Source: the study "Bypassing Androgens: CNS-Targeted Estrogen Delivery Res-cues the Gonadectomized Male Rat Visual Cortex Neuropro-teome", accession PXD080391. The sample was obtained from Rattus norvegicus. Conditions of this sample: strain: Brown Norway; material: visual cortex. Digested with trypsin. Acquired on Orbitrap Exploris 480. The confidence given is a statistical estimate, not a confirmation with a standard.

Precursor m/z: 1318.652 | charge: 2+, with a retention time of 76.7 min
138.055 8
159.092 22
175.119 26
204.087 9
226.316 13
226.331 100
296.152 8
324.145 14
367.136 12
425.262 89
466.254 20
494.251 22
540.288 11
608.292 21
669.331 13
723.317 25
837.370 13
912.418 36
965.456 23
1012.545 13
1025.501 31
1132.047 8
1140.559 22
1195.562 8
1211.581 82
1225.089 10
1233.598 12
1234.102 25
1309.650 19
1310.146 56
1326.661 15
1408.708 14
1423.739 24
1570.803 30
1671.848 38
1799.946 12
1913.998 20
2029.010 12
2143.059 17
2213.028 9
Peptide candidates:
1) GIWHNDNKTFLVWINEEDHLR	almost certain, 99%
Explained intensity: 84%
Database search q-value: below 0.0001
Protein: Creatine kinase B-type (Ckb, P07335)
Location: 216-236
Measured neutral mass: 2635.289 Da
Order not fixed by the main ion series: G1-I2, N15-E16, H19-L20
Explained peaks:
| m/z | ion |
|---|---|
| 175.119 | y1 |
| 425.262 | y3 |
| 540.288 | y4 |
| 669.331 | y5 |
| 912.418 | y7 |
| 1025.501 | y8 |
| 1211.581 | y9 |
| 1423.739 | y11 |
| 1570.803 | y12 |
| 1671.848 | y13 |
| 1799.946 | y14 |
| 1913.998 | y15 |
| 2029.010 | y16 |
| 2143.059 | y17 |
| 1140.559 | y18 2+ |
| 1233.598 | y19 2+ |
| 494.251 | b4 |
| 608.292 | b5 |
| 723.317 | b6 |
| 837.370 | b7 |
| 965.456 | b8 |
| 1326.661 | b11 |
| 1132.047 | y18-NH3 2+ |
| 1225.089 | y19-NH3 2+ |
| 1195.562 | b10-H2O |
| 1408.708 | b12-NH3 |
| 466.254 | a4 |
| 1309.650 | prec-H2O 2+ |
| 1310.146 | prec-NH3 2+ |
| 296.152 | int. WH-CO |
| 324.145 | int. WH |
| 367.136 | int. HND |
| 159.092 | imm. W |
| 1234.102 | y19 2+ isotope |